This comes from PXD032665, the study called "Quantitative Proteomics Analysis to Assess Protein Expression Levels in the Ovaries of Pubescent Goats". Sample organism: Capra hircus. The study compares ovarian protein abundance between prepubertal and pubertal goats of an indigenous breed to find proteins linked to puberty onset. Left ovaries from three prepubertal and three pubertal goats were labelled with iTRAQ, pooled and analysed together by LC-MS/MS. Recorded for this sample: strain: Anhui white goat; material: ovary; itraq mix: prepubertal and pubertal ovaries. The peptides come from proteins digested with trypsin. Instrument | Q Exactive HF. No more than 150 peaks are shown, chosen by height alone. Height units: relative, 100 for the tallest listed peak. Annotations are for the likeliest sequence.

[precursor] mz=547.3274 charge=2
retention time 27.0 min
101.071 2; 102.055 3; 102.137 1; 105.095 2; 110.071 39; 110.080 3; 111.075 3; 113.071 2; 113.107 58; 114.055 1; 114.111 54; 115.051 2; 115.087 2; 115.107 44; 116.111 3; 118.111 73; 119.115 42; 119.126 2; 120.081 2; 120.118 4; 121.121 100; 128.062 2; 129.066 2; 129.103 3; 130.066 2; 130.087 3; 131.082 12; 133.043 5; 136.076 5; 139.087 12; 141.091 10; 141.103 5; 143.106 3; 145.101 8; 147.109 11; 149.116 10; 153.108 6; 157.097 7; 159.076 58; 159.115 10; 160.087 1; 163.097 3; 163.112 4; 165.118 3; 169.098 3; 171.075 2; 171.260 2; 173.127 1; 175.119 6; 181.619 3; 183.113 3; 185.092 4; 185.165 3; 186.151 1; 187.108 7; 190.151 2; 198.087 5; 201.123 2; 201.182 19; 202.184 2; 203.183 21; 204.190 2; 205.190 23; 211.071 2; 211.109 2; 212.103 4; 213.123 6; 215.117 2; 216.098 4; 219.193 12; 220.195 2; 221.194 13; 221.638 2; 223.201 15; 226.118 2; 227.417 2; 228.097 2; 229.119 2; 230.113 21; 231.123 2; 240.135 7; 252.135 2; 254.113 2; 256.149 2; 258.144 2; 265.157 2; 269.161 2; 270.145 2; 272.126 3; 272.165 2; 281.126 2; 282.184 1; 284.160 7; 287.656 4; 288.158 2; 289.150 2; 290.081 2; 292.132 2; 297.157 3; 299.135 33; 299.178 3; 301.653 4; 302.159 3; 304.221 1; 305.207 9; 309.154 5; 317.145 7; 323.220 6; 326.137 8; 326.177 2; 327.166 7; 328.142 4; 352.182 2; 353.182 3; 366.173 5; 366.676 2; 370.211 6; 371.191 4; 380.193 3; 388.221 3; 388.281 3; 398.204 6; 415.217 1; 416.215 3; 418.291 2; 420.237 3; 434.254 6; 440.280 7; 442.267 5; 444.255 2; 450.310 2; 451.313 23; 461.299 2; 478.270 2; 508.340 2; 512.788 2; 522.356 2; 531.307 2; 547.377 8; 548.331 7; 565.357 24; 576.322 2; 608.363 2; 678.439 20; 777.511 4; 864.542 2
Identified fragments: [(451.313, "y(1)"), (565.357, "y(2)"), (678.439, "y(3)"), (777.511, "y(4)"), (864.542, "y(5)"), (159.076, "b(2)"), (230.113, "b(3)"), (317.145, "b(4)"), (416.215, "b(5)"), (212.103, "b(3)-18"), (299.135, "b(4)-18"), (398.204, "b(5)-18"), (131.082, "a(2)"), (289.150, "a(4)"), (388.221, "a(5)"), (198.087, "internal GAS-18"), (216.098, "internal GAS"), (240.135, "internal ASV-18"), (258.144, "internal ASV"), (113.107, "reporter"), (114.111, "reporter"), (115.107, "reporter"), (116.111, "reporter"), (118.111, "reporter"), (119.115, "reporter"), (120.118, "reporter"), (121.121, "reporter")]
Call: TGASVLNK[iTRAQ8plex]
Match probability: 0.99
Modifications: an iTRAQ 8-plex tag on K8 | Chemical formula: C40[13C]7H84N13[15N]O15 | Intensity explained: 54% | Bonds covered: 6 of 7 | Precursor neutral mass: 1092.640 Da